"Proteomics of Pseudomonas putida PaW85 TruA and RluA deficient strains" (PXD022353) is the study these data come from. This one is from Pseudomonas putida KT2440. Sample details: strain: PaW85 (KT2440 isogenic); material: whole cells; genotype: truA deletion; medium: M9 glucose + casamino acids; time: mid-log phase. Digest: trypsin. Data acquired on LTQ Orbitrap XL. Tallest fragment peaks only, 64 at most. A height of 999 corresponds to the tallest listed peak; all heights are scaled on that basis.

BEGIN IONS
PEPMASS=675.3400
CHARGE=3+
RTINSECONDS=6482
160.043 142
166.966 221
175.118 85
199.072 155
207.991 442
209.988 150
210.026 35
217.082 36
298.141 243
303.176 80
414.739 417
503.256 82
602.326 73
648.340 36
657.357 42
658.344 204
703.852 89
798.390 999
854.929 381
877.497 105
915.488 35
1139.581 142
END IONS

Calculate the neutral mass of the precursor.
The expression (m/z − 1.00728) × 3 evaluates to 2022.998 Da.

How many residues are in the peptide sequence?
19 residues long.

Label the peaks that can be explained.
175.118 = y1, 303.176 = y2, 503.256 = y4, 602.326 = y5, 915.488 = y8, 1139.581 = y10, 648.340 = y12 2+, 798.390 = y15 2+, 854.929 = y16 2+, 217.082 = b2, 703.852 = y13-NH3 2+, 199.072 = b2-H2O, 298.141 = b3-H2O

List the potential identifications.
ESVIGDQGVSHEALVAEQR
Certainty: high

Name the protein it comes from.
Chromosome partition protein Smc (smc, Q88F23), residues 248 to 266.

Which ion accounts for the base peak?
m/z 798.390 is labelled y15 2+, which refers to the last 15 residues (GDQGVSHEALVAEQR), charge 2+.